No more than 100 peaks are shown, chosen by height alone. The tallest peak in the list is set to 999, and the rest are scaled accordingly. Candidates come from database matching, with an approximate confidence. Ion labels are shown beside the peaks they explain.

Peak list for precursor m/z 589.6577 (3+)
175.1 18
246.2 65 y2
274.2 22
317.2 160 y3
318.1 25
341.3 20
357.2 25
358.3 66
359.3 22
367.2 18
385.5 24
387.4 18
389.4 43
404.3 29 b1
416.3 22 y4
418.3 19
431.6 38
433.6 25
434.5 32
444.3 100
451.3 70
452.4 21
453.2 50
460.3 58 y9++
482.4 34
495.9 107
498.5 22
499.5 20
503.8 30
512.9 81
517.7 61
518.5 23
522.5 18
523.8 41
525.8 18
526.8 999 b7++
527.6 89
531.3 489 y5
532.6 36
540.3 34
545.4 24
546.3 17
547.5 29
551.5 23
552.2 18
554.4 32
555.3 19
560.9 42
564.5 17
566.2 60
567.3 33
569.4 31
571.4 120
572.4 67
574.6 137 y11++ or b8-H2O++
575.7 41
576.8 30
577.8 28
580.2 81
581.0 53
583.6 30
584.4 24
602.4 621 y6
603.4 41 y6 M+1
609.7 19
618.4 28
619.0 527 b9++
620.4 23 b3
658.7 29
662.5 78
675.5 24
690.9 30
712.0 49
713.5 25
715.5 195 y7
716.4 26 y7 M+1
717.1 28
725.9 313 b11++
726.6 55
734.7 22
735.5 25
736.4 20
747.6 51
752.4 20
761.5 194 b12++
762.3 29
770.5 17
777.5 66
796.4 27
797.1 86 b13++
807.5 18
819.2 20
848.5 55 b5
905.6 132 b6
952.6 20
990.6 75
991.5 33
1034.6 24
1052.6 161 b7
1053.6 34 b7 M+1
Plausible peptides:
1) (+304.21)-VTDLDGFLADVAAR (prob. 99%)
Mods: a TMTpro tag on the N-terminus; Elemental formula: C72[13C]7H128N18[15N]2O25; Monoisotopic mass: 1765.9535 Da; Error: -1.3 ppm; Explained intensity: 60%; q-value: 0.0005; Observed mass: 1765.951 Da

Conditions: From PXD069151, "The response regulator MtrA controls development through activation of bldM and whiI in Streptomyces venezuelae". Sample: Streptomyces venezuelae. Mycelium from 5-day agar colonies lysed (SDS, French press, boiling), methanol/chloroform precipitated, trypsin digested, TMT16plex (12 channels) labelled, pooled, high-pH reversed-phase fractionated, analysed on Orbitrap Eclipse with RTS. Recorded for this sample: strain: NRRL B-65442; material: mycelium from agar colonies; time: 5 days; mixed channels: wild type and mtrA deletion, each on MYM agar and R2YE agar; genome: NZ_CP018074.1. Proteolysis: trypsin. Spectra were recorded on Orbitrap Eclipse using CID fragmentation. MS2 resolution: low (0.5 m/z tolerance).